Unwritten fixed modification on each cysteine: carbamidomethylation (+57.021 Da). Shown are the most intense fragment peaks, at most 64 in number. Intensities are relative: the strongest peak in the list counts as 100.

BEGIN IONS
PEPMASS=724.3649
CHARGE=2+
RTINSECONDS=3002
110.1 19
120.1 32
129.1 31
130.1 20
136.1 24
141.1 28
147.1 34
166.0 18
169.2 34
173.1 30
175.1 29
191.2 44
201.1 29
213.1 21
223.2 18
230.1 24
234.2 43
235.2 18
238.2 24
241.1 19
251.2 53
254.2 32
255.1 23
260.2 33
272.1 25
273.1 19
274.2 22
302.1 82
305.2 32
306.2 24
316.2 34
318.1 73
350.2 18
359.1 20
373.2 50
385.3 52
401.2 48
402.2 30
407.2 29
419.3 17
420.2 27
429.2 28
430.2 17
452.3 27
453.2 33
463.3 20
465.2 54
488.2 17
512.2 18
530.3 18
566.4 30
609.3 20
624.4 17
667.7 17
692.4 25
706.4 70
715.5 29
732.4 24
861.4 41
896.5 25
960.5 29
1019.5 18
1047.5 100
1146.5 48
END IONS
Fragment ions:
175.1 y1+
274.2 a2+
302.1 b2+
316.2 y6++
373.2 a3+
401.2 b3+
402.2 y4+
488.2 b4+
512.2 y5-H2O+
530.3 y5+
715.5 parent-H2O++
732.4 y7+
861.4 y8+
960.5 y9+
1047.5 y10+
1146.5 y11+
First choice: (+42.01)-MQVSVETTQGLGR
Conf.: 99%
Close rivals: none in contention
Calculated monoisotopic mass: 1446.7137 Da
Cleavages seen: 9 of 12
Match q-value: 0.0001
Observed mass: 1446.715 Da
Stretches of unproven order: M1-Q2, G10-G12

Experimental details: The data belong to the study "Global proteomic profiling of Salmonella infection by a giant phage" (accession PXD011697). The sample material stems from Salmonella phage SPN3US. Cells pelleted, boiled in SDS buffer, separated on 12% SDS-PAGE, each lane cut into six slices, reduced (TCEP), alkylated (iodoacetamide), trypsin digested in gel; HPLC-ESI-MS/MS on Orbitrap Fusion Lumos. Recorded for this sample: material: cells; medium: M9CA medium with glucose. The digesting enzyme was trypsin. The instrument in this experiment was Orbitrap Fusion Lumos. MS2 resolution: low (0.5 m/z tolerance).